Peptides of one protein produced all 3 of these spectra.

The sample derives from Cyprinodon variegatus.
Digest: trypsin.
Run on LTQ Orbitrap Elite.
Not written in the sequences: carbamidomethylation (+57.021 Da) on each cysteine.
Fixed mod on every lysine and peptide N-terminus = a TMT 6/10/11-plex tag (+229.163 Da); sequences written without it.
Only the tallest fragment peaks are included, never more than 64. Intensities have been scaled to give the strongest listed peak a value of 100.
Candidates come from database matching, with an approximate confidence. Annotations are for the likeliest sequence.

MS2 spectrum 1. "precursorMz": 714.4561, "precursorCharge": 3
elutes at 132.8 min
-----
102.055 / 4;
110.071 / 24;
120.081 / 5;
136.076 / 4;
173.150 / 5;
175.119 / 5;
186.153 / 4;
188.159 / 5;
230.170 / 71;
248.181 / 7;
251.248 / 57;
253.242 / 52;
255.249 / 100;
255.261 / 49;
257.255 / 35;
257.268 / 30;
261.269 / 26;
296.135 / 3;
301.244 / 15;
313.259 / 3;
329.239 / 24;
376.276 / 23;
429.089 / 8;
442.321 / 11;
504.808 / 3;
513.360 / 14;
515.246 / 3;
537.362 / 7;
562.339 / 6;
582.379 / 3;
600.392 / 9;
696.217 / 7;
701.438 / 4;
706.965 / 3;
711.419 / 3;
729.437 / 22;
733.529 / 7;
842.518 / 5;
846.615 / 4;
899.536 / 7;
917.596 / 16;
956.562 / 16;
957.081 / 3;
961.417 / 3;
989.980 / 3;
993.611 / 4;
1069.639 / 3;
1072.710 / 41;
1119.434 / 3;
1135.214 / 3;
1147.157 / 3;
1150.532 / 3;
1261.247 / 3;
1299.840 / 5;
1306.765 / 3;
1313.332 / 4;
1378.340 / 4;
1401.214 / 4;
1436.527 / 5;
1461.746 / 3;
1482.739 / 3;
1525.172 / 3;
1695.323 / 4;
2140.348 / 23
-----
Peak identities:
- y1 +K, 376.276
- y2 +K, 733.529
- y3 +L, 846.615
- y5 +PE, 1072.710
- y8 +GGL, 1299.840
- y9²⁺ +L, 706.965
- b1 +V, 329.239
- b2 +I, 442.321
- b3 +A, 513.360
- b4 +S, 600.392
- b5 +E, 729.437
- b6 +L, 842.518
- b7 +G, 899.536
- b8 +G, 956.562
- b9 +L, 1069.639
- b4-H2O, 582.379
- b5-H2O, 711.419
- a1, 301.244
- a5, 701.438
- Imm-E, 102.055
- intact tag, 230.170
Best hit: VIASELGGLPELKK
Conf.: almost certain, 99%
Not ruled out: none

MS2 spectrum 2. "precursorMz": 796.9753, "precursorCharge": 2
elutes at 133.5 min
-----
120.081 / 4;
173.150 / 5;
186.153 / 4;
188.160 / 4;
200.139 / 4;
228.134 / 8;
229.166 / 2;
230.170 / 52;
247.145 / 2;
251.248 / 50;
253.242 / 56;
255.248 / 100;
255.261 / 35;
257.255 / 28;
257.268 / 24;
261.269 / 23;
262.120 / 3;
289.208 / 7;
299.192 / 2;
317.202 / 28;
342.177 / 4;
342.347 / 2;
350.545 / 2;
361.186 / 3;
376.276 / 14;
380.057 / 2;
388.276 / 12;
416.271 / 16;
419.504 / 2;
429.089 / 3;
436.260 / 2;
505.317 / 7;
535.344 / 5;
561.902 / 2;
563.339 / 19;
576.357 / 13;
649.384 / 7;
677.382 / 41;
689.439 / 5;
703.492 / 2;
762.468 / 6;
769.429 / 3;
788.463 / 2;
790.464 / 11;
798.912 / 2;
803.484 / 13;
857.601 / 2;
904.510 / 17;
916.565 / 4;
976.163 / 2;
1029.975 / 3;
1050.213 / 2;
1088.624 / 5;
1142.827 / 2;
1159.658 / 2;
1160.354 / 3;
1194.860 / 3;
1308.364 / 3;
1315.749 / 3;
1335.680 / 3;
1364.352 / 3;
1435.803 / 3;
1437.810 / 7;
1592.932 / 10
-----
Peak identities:
- y1 +K, 376.276
- y2 +E, 505.317
- y3 +A, 576.357
- y4 +L, 689.439
- y5 +N, 803.484
- y6 +I, 916.565
- b1 +S, 317.202
- b2 +V, 416.271
- b3 +F, 563.339
- b4 +N, 677.382
- b5 +I, 790.464
- b6 +N, 904.510
- b8 +LA, 1088.624
- y8-H2O, 1159.658
- a1, 289.208
- a2, 388.276
- a3, 535.344
- a4, 649.384
- a5, 762.468
- precursor-NH3²⁺, 788.463
- precursor, 1592.932
- internal NIN, 342.177
- internal VFN, 361.186
- Imm-F, 120.081
- intact tag, 230.170
Best hit: SVFNINLAEK
Conf.: almost certain, 99%
Not ruled out: none

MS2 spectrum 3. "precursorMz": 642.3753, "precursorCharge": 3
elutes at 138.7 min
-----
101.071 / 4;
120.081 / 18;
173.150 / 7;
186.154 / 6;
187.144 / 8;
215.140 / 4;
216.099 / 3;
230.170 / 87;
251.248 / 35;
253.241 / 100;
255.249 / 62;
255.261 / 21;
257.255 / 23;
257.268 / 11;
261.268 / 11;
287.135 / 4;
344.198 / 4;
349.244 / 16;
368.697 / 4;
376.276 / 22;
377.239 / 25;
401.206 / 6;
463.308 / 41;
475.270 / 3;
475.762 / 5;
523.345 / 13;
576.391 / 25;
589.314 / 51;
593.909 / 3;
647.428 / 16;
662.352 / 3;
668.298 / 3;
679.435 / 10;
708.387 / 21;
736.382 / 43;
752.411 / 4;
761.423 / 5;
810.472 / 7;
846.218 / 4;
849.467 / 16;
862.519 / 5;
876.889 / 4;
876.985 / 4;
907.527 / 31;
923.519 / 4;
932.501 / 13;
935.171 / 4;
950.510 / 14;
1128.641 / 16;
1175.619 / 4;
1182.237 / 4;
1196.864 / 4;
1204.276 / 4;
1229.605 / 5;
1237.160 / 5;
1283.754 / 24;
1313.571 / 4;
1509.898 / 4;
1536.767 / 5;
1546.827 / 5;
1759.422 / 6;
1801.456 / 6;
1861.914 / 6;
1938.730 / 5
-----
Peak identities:
- y1 +K, 376.276
- y2 +S, 463.308
- y3 +I, 576.391
- y4 +A, 647.428
- y6 +SQ, 862.519
- b3 +STG, 475.270
- b4 +N, 589.314
- b5 +F, 736.382
- b6 +L, 849.467
- b7 +T, 950.510
- b7-H2O, 932.501
- a5, 708.387
- internal SQA, 287.135
- Imm-Q, 101.071
- Imm-F, 120.081
- intact tag, 230.170
Best hit: STGNFLTLSQAISK
Conf.: almost certain, 99%
Not ruled out: none

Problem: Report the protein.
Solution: Leucine--tRNA ligase, cytoplasmic (A0A3Q2D199).

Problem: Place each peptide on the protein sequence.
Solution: STGNFLTLSQAISK (726-739), VIASELGGLPELKK (977-990), SVFNINLAEK (1151-1160).

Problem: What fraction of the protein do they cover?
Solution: Coverage = 38/1182 residues = 3%.